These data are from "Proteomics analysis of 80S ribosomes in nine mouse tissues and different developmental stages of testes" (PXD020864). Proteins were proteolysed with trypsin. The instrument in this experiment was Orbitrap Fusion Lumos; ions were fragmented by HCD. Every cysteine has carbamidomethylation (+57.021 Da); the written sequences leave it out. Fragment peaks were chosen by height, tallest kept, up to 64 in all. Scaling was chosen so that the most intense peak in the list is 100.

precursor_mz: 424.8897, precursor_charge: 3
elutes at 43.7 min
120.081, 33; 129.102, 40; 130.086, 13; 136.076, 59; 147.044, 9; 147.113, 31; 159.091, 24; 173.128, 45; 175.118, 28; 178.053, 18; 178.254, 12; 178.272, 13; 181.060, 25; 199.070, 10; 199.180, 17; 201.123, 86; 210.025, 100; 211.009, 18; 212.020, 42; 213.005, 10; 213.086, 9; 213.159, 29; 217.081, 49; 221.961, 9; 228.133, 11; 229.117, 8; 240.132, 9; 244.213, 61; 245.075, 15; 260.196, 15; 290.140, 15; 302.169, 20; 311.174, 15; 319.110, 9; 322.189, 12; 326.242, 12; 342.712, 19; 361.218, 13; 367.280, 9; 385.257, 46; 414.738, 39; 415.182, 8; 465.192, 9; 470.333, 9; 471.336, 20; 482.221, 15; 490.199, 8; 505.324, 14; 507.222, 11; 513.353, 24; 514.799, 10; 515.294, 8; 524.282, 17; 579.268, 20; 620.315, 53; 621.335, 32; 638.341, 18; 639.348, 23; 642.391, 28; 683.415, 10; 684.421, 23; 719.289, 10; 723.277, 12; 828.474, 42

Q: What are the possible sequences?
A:
#1 DETVWEKPLR [almost certain]

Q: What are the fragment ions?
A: 159.091 [Imm-W] | 175.118 [y1] | 217.081 [a2] | 245.075 [b2] | 385.257 [y3] | 414.738 [y6^2] | 513.353 [y4] | 514.799 [y8^2] | 642.391 [y5] | 828.474 [y6]

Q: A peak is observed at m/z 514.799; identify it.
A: The peak at m/z 514.799 belongs to y8^2, i.e. the last 8 residues (TVWEKPLR), charge 2+.